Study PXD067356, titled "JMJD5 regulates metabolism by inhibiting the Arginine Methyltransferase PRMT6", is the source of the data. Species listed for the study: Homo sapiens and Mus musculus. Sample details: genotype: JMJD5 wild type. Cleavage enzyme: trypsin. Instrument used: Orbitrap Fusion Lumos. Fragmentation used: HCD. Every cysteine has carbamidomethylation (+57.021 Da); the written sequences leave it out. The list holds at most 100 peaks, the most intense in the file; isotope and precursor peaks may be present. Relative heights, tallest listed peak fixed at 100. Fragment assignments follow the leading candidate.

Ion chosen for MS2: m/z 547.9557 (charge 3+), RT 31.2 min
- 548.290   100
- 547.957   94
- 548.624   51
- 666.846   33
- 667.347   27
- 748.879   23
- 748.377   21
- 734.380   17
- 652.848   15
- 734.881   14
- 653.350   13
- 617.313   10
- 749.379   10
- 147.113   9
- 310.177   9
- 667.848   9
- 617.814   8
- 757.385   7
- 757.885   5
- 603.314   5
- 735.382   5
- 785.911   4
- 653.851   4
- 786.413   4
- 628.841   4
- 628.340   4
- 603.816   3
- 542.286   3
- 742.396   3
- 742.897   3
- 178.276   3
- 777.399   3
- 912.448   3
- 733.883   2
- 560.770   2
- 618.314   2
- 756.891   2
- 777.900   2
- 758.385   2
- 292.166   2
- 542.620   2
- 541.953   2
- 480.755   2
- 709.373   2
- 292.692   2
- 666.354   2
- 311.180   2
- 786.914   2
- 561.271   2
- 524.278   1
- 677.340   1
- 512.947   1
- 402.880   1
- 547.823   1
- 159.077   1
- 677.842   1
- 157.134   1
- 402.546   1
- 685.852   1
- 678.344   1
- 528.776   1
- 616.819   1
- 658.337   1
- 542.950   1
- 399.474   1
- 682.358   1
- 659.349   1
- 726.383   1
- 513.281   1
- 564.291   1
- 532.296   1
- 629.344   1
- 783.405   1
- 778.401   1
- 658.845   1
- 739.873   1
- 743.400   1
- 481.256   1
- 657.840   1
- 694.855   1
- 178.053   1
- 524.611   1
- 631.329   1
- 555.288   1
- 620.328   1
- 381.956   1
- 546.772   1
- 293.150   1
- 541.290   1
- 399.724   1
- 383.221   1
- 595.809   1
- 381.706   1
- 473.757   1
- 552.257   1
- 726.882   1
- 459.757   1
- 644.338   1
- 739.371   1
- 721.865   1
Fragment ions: 147.113 y_1, 159.077 b_2, 292.166 y_2-H2O, 293.150 y_2-NH3, 310.177 y_2, 311.180 y_2 M+1, 480.755 b_9^2, 481.256 b_9^2 M+1, 524.278 y_13^3, 524.611 y_13^3 M+1, 541.953 precursor-H2O^3, 542.286 precursor-NH3^3, 542.620 precursor-NH3^3 M+1, 542.950 precursor-NH3^3 M+2, 547.957 precursor^3, 548.290 precursor^3 M+1, 548.624 precursor^3 M+2, 552.257 b_10-NH3^2, 560.770 b_10^2, 561.271 b_10^2 M+1, 617.313 b_11^2, 617.814 b_11^2 M+1, 618.314 b_11^2 M+2, 628.340 y_10^2, 628.841 y_10^2 M+1, 629.344 y_10^2 M+2, 657.840 b_12-H2O^2, 658.337 b_12-NH3^2, 658.845 b_12-NH3^2 M+1, 659.349 b_12-NH3^2 M+2, 666.846 b_12^2, 667.347 b_12^2 M+1, 667.848 b_12^2 M+2, 677.340 y_11-NH3^2, 677.842 y_11-NH3^2 M+1, 678.344 y_11-NH3^2 M+2, 682.358 y_5, 685.852 y_11^2, 733.883 y_12-NH3^2, 739.371 b_13-H2O^2, 739.873 b_13-H2O^2 M+1, 742.396 y_12^2, 742.897 y_12^2 M+1, 743.400 y_12^2 M+2, 748.377 b_13^2, 748.879 b_13^2 M+1, 749.379 b_13^2 M+2, 777.399 y_13-NH3^2, 777.900 y_13-NH3^2 M+1, 778.401 y_13-NH3^2 M+2, 785.911 y_13^2, 786.413 y_13^2 M+1, 786.914 y_13^2 M+2
Suggested sequence: ASLDRGFGRCLVYK, probability 99%
Elemental formula: C72H116N22O20S | Error: -0.3 ppm | Explained intensity: 79% | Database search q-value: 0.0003 | Stretches of unproven order: R5-R9